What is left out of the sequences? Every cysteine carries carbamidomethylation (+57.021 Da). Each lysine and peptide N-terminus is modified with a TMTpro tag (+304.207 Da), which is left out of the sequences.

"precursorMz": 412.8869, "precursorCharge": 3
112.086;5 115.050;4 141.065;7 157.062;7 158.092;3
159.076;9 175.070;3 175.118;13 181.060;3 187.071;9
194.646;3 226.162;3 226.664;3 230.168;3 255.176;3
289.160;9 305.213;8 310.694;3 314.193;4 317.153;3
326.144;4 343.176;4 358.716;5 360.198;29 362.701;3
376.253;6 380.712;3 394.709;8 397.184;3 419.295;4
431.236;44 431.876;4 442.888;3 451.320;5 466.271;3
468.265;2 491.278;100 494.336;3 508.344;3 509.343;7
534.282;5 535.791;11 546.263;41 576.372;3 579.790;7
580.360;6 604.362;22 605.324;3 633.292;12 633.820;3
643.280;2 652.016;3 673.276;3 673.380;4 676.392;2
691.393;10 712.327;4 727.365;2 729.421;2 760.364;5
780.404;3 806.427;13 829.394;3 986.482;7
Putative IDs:
1. ADLSDAANR (prob. 99%)
Modifications: only the fixed ones | Elemental formula: C44[13C]7H86N14[15N]2O19 | Precursor error: -3.4 ppm | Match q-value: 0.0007 | Protein match: Peripherin (PRPH, P41219) | Organism: Homo sapiens | Cleavage: one end was not made by the enzyme | Order not fixed by the main ion series: none
Peak labels: [(112.09, "immonium R-NH3"), (158.09, "y1-NH3"), (159.08, "internal DA-CO"), (175.12, "y1"), (187.07, "internal DA"), (289.16, "y2"), (305.21, "whole tag"), (317.15, "y6++"), (343.18, "y3-NH3"), (360.20, "y3"), (376.25, "b1"), (431.24, "y4"), (491.28, "b2"), (546.26, "y5"), (576.37, "a3"), (604.36, "b3"), (633.29, "y6"), (673.38, "b4-H2O"), (691.39, "b4"), (806.43, "b5")]

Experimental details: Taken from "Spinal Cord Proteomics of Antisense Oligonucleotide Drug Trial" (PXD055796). The sample comes from Homo sapiens. Experimental condition: run type: fraction series; material: spinal cord tissue; extract: high-pH reversed-phase peptide fraction; fraction: 43. Peptides were produced with trypsin as the protease. Instrument: Orbitrap Astral, HCD.